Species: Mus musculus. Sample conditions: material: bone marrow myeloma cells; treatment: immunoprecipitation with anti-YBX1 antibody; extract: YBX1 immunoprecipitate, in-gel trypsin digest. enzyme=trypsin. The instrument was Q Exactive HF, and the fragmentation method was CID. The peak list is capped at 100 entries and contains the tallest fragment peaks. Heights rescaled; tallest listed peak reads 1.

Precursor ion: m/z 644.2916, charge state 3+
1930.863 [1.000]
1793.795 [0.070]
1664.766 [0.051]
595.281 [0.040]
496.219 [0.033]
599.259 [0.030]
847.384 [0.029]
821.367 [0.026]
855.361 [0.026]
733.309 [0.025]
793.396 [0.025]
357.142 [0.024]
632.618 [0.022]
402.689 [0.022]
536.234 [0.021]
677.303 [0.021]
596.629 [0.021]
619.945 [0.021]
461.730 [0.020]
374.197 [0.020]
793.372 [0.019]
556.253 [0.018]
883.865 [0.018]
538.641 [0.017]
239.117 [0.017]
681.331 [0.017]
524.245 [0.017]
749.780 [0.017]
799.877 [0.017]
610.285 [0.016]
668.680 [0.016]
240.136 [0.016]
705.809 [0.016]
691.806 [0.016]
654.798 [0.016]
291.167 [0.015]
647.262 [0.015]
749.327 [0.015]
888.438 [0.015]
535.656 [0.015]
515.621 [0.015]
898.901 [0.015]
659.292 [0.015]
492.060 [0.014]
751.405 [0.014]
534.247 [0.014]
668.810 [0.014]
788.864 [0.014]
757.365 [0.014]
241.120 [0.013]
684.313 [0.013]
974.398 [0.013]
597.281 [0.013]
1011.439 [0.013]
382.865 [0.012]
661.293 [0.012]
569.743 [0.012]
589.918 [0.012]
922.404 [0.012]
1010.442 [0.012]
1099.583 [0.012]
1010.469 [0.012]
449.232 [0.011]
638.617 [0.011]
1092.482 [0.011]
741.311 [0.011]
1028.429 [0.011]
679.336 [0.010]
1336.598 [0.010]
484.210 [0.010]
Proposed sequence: HEAEKPETSENTE(+57.02)TSGK
Conf.: 60%
Competing matches: HEAEKPETSENTETSGK(+57.02) 5%; other 35%
Too few site-determining ions to place the modification firmly.
Fragment matches (first sequence):
p	1930.863
y16	1793.795
y15	1664.766
b5	595.281
b9-H2O^2	496.219
b7	821.367
b15-H2O^2	855.361
b12^2	677.303
y4-H2O	374.197
y7	793.372
b16-H2O^2	883.865
a2	239.117
y3	291.167
y12^2	668.810
y14-NH3^2	788.864
b10^2	569.743
y8	922.404
p-NH3^3	638.617
y10-H2O	1092.482
y6	679.336
y12	1336.598